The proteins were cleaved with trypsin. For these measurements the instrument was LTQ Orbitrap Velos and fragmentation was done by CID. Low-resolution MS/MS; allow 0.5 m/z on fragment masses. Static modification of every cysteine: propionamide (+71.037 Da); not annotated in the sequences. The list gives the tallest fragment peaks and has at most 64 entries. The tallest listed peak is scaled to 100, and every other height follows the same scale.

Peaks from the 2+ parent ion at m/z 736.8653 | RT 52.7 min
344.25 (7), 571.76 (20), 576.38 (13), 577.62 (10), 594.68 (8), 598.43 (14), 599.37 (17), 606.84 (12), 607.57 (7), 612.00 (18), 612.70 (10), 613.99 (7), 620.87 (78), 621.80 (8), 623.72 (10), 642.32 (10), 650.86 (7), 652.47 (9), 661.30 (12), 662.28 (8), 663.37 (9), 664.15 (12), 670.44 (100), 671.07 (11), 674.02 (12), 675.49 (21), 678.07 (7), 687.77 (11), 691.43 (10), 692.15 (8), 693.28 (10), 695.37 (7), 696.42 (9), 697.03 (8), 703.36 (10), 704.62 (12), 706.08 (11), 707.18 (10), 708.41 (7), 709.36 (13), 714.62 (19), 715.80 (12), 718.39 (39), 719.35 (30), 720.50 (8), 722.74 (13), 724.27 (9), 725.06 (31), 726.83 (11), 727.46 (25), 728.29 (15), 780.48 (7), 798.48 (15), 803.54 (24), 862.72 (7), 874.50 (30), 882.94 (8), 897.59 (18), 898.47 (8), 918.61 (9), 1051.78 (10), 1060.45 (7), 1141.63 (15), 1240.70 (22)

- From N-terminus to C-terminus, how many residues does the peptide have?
  The peptide has 13 residues.

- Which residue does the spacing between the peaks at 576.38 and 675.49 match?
  The gap equals 99.11 and corresponds to valine (V), which has a residue mass of 99.07.

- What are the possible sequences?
  LQQTQAQVDEVVD
Match confidence: high, 99%

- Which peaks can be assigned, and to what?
  576.38 y5+
675.49 y6+
803.54 y7+
874.50 y8+
599.37 b5+
670.44 b6+
798.48 b7+
897.59 b8+
1141.63 b10+
1240.70 b11+
652.47 b6-H2O+
780.48 b7-H2O+
898.47 b8+ isotope

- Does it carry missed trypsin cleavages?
  Missed cleavages: none.

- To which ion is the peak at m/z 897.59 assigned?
  m/z: 897.59 | Ion: b8+ | Description: the first 8 residues (LQQTQAQV), charge 1+

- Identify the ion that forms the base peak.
  The peak at m/z 670.44 comes from b6+, that is, the first 6 residues (LQQTQA), charge 1+.